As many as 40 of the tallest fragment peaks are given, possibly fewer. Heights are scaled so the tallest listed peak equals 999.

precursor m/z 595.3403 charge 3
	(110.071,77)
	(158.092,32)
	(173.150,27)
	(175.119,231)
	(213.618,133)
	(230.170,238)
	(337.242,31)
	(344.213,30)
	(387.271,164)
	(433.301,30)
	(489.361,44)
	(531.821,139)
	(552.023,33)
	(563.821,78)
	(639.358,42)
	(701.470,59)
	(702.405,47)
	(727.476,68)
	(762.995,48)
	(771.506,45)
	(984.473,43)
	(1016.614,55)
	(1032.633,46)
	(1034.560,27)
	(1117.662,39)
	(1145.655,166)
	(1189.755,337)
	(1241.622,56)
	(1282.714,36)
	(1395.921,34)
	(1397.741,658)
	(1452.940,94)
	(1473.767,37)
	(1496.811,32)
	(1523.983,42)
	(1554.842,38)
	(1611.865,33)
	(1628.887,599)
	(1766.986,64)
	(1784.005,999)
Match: (+229.16)-NK(+229.16)VSEEHDVLR 0.99
Share of listed intensity explained: 58%
Bonds covered: 9 of 10
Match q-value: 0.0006
Precursor neutral mass: 1782.999 Da
Interpreted peaks:
175.119	y1+
387.271	y3+
639.358	y5+
984.473	y8+
344.213	b1+
701.470	b2+
1016.614	b5+
1145.655	b6+
1282.714	b7+
1397.741	b8+
1496.811	b9+
158.092	y1-NH3+
1117.662	a6+
1784.005	parent+
110.071	immonium H
230.170	tag ion

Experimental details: Taxonomy: Homo sapiens. Proteolysis was carried out with trypsin. Source instrument: Q Exactive HF-X. Charge deconvolution was applied to those fragments whose charge was readable.